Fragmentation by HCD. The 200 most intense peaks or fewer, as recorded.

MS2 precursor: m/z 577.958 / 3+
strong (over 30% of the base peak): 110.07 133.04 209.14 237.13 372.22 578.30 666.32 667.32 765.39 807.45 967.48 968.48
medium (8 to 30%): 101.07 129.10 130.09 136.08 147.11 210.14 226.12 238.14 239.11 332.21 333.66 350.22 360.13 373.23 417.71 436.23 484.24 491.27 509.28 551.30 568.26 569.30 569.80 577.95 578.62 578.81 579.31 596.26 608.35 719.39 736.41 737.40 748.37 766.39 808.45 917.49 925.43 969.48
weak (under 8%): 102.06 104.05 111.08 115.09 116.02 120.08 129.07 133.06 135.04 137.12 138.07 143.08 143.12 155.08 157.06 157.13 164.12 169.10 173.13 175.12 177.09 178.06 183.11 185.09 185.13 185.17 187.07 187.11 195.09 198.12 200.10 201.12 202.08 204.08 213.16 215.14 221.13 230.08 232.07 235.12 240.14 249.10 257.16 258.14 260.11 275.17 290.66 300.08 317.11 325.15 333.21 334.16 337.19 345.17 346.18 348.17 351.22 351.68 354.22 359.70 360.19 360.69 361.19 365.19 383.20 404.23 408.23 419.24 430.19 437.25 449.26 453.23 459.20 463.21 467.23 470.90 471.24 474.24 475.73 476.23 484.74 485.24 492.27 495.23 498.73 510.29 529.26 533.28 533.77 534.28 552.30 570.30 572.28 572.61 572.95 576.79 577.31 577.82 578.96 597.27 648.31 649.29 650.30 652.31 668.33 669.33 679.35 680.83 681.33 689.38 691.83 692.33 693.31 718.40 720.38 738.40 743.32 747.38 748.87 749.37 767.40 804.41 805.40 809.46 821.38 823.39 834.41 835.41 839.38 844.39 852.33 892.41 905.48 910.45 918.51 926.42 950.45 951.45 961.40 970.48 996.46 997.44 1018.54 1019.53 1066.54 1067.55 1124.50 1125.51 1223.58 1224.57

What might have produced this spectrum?
#1 HVISNDVC(cam)AQVHPQK (prob. 99%)

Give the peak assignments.
y1 +K	147.11
y2 +Q	275.17
y3 +P	372.22
y4 +H	509.28
y5 +V	608.35
y6 +Q	736.41
y7 +A	807.45
y7++	404.23
y8 +C(cam)	967.48
y8++	484.24
y9 +V	1066.54
y9++	533.77
y11++ +ND	648.31
y12++ +S	691.83
y13++ +I	748.37
b2 +HV	237.13
b3 +I	350.22
b4 +S	437.25
b5 +N	551.30
b6 +D	666.32
b6++	333.66
b7 +V	765.39
b7++	383.20
b8 +C(cam)	925.43
b8++	463.21
b9 +A	996.46
b9++	498.73
b10 +Q	1124.50
b11 +V	1223.58
b12++ +H	680.83
y1-H2O	129.10
y1-NH3	130.09
y2-H2O	257.16
y2-NH3	258.14
y4-H2O	491.27
y6-NH3	719.39
y6-NH3++	360.19
y8-NH3	950.45
y8-NH3++	475.73
b3-H2O	332.21
b4-H2O	419.24
b5-H2O	533.28
b6-NH3	649.29
b6-NH3++	325.15
b7-H2O	747.38
a2	209.14
prec-NH3+++	572.28
prec+++	577.95
internal IS-CO	173.13
internal IS-H2O	183.11
internal VI-CO	185.17
internal PQ-CO	198.12
internal AQ	200.10
internal IS	201.12
internal SN	202.08
internal C(cam)A-CO	204.08
internal VI	213.16
internal PQ	226.12
internal ND	230.08
internal C(cam)A	232.07
internal HP	235.12
internal VC(cam)	260.11
internal SND	317.11
internal C(cam)AQ	360.13
internal QVH	365.19
internal ISND	430.19
internal AQVH	436.23
internal VC(cam)AQ	459.20
Q immonium	101.07
H immonium	110.07
C(cam) immonium	133.04
H immonium isotope	111.08
a2 isotope	210.14
b2 isotope	238.14
b3-H2O isotope	333.21
b6++ isotope	334.16
b3 isotope	351.22
y3 isotope	373.23
y8-NH3++ isotope	476.23
y8++ isotope	484.74
y8++ 2nd isotope	485.24
y4-H2O isotope	492.27
y4 isotope	510.29
y9++ isotope	534.28
b5 isotope	552.30
prec-NH3+++ isotope	572.61
prec-NH3+++ 2nd isotope	572.95
b6-NH3 isotope	650.30
b6 isotope	667.32
b6 2nd isotope	668.33
b6 3rd isotope	669.33
b12++ isotope	681.33
y12++ isotope	692.33
y13++ isotope	748.87
y13++ 2nd isotope	749.37
b7 isotope	766.39
b7 2nd isotope	767.40
y7 isotope	808.45
b8 isotope	926.42
y8-NH3 isotope	951.45
y8 isotope	968.48
y8 2nd isotope	969.48
y8 3rd isotope	970.48
y9 isotope	1067.55
b10 isotope	1125.51
b11 isotope	1224.57

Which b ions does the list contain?
b2, b3, b4, b5, b6, b7, b8, b9, b10, b11 and b12.

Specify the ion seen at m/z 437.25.
What appears at m/z 437.25 is b4, namely the first 4 residues (HVIS), charge 1+.